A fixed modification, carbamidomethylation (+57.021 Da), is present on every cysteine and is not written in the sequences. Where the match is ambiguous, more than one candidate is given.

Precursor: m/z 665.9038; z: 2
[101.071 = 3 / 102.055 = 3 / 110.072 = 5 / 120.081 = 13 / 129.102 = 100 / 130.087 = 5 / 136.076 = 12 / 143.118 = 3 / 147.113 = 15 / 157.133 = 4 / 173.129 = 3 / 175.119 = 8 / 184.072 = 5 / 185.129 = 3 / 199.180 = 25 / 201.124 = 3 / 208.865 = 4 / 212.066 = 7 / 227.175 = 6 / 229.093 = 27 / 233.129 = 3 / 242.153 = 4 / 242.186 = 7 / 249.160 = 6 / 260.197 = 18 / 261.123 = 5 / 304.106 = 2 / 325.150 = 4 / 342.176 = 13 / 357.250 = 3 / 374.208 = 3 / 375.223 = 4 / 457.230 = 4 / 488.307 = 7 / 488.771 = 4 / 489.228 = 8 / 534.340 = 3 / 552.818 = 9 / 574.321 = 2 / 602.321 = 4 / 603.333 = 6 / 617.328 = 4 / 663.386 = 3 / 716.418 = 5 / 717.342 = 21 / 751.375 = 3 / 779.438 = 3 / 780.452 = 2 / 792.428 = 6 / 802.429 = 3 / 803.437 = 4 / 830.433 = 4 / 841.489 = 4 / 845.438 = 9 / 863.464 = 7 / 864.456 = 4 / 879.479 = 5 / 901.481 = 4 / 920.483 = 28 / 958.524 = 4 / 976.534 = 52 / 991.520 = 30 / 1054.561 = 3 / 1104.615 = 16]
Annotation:
147.113	y(1)
260.197	y(2)
375.223	y(3)
488.307	y(4)
603.333	y(5)
716.418	y(6)
879.479	y(7)
976.534	y(8)
488.771	y(8)++
552.818	y(9)++
227.175	b(2)
129.102	y(1)-H2O
130.087	y(1)-NH3
242.186	y(2)-H2O
958.524	y(8)-H2O
199.180	a(2)
374.208	int(PYL)
457.230	int(LDLD)
602.321	int(PYLDL)
717.342	int(PYLDLD)
136.076	Y immonium
Call: LIKPYLDLDIK (0.99)
Chemical formula: C64H107N13O17 | Theoretical neutral mass: 1329.7908 Da | Share of listed intensity explained: 53% | Measured neutral mass: 1329.793 Da | Order not shown by the fragments: none

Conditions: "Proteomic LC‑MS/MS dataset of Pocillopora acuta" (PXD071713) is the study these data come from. Sample organism: Pocillopora acuta. Sample conditions: material: whole larvae (pool of 10); time: stage 4 settler. Proteins were cut into peptides with trypsin. For these measurements the instrument was Q Exactive HF and fragmentation was done by HCD.